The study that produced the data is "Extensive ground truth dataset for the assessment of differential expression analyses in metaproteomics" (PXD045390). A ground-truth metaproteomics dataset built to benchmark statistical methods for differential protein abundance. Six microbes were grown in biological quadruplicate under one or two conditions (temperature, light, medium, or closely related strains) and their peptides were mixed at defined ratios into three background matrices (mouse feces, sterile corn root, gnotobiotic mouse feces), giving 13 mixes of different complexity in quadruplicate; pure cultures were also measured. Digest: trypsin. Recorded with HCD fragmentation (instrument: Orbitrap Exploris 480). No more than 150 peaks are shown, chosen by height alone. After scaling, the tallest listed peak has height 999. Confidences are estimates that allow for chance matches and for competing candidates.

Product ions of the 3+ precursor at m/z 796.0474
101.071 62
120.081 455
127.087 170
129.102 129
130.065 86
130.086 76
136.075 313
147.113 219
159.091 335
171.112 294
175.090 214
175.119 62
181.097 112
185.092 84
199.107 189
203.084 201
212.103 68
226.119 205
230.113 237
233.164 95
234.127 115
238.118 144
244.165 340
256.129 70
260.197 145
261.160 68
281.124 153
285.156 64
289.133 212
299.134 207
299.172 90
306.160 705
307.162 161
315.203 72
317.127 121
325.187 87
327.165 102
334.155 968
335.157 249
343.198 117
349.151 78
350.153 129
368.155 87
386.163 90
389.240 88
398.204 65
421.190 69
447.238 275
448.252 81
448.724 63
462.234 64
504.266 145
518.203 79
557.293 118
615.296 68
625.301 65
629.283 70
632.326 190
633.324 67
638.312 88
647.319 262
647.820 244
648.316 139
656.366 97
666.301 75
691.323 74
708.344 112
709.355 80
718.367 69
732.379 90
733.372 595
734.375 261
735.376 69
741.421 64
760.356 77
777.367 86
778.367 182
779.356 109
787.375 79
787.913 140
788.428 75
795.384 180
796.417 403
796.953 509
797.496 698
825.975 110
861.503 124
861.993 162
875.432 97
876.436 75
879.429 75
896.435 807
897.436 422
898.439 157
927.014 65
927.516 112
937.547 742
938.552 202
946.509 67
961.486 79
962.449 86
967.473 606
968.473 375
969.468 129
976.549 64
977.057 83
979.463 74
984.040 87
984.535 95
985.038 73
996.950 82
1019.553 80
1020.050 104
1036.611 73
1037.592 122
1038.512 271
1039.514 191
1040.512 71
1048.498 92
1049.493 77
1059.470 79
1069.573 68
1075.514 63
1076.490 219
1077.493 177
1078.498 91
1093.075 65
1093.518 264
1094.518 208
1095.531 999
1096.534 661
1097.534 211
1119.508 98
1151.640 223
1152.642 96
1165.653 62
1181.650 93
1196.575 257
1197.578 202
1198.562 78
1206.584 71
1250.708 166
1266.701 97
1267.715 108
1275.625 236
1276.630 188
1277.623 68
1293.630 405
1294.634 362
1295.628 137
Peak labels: 101.07: immonium Q, 120.08: immonium F, 129.10: y1-H2O, 130.09: y1-NH3, 136.08: immonium Y, 147.11: y1, 159.09: immonium W, 171.11: int(PT-CO), 181.10: int(PT-H2O), 185.09: int(SP), 199.11: int(PT), 212.10: int(NP), 233.16: int(FI-CO), 238.12: int(PTG-H2O), 256.13: int(PTG), 260.20: y2, 261.16: int(FI), 281.12: int(NSP-H2O), 299.13: int(NSP), 306.16: a2, 307.16: a2 13C, 327.17: int(PTGA), 334.16: b2, 335.16: b2 13C, 349.15: int(FNS), 389.24: y3, 398.20: int(PTGAA), 447.24: b3, 448.72: y7++, 462.23: int(IFNS), 504.27: y4, 615.30: y5-NH3, 632.33: y5, 633.32: y5 13C, 638.31: y12-H2O++, 647.32: y12++, 647.82: y12++ 13C, 648.32: y12++ 13C2, 691.32: b5-NH3, 708.34: b5, 733.37: y6, 734.38: y6 13C, 735.38: y6 13C2, 777.37: b6-H2O, 787.38: y15-H2O++, 896.44: y7, 897.44: y7 13C, 898.44: y7 13C2, 962.45: b8-NH3, 967.47: y8, 968.47: y8 13C, 969.47: y8 13C2, 979.46: b8, 1038.51: y9, 1039.51: y9 13C, 1040.51: y9 13C2, 1076.49: b9-NH3, 1077.49: b9-NH3 13C, 1078.50: b9-NH3 13C2, 1093.52: b9, 1094.52: b9 13C, 1095.53: y10, 1096.53: y10 13C, 1097.53: y10 13C2, 1196.58: y11, 1197.58: y11 13C, 1275.63: y12-H2O, 1276.63: y12-H2O 13C, 1277.62: y12-H2O 13C2, 1293.63: y12, 1294.63: y12 13C, 1295.63: y12 13C2
Possible peptides:
1. WFIFNSPSNPTGAAYTQDELK [very strong, 99%]
Modified residues: none
Formula: C110H156N26O34
Share of listed intensity explained: 61%
Cleavages seen: 16 of 20
Neutral mass: 2385.120 Da
Residues the ladder does not order: W1-F2, F4-N5, S6-S8
Likely also present: TGAIVDVPVGPELLGR [z=2] - 175.12: y1, 230.11: b3, 343.20: b4, 557.29: b6, 741.42: y7, 937.55: y9, 1036.61: y10, 1151.64: y11, 1250.71: y12